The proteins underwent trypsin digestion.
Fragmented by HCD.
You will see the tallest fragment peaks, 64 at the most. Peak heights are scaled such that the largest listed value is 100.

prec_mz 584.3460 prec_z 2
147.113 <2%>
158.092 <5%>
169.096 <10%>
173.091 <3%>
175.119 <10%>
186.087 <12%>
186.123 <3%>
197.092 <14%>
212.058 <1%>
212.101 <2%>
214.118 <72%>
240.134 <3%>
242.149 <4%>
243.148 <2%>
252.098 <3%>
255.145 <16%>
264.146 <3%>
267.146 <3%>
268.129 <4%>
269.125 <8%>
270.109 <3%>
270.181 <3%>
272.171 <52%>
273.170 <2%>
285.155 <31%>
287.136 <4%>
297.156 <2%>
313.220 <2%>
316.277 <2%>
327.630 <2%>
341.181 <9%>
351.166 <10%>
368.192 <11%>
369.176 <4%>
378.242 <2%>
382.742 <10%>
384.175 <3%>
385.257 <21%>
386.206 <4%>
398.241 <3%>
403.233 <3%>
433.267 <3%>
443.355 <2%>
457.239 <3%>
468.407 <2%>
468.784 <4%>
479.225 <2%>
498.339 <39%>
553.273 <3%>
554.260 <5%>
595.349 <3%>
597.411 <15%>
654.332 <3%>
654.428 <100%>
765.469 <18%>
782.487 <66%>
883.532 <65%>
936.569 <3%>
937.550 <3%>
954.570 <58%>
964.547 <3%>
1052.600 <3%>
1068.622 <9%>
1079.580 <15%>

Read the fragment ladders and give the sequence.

The 2+ precursor at m/z 584.3460 corresponds to a neutral mass of 1166.677 Da.

y ions: C-terminus first, starting mass water plus a proton (19.018):
y1 175.119: +156.101 = R
y2 272.171: +97.052 = P
y3 385.257: +113.086 = L/I
y4 498.339: +113.082 = L/I
y5 597.411: +99.072 = V
y6 654.428: +57.017 = G
y7 782.487: +128.059 = Q
y8 883.532: +101.045 = T
y9 954.570: +71.038 = A
y10 1068.622: +114.052 = N
Subtract the last y ion from the whole peptide (MH+): 99.06 = V

b ladder from the N-terminus, baseline proton = 1.007:
b2 214.118: +213.111 = a gap consistent with G + R, or N + V
b3 285.155: +71.037 = A
b4 386.206: +101.051 = T

The peptide in the match is VNATQGVIIPR, at 1166.677 Da by calculation. Telling L from I takes more than these masses.

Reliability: 99%
Ion assignments: 158.092 y1-NH3, 173.091 int. AT, 175.119 y1, 186.087 int. NA, 186.123 a2, 197.092 b2-NH3, 214.118 b2, 255.145 y2-NH3, 267.146 b3-H2O, 268.129 b3-NH3, 269.125 int. NAT-H2O, 270.181 int. GVI, 272.171 y2, 285.155 b3, 287.136 int. NAT, 368.192 b4-H2O, 369.176 b4-NH3, 385.257 y3, 386.206 b4, 398.241 int. QGVI, 433.267 y8-H2O 2+, 468.784 y9-H2O 2+, 498.339 y4, 553.273 b6-H2O, 554.260 b6-NH3, 597.411 y5, 654.428 y6, 765.469 y7-NH3, 782.487 y7, 883.532 y8, 936.569 y9-H2O, 937.550 y9-NH3, 954.570 y9, 1068.622 y10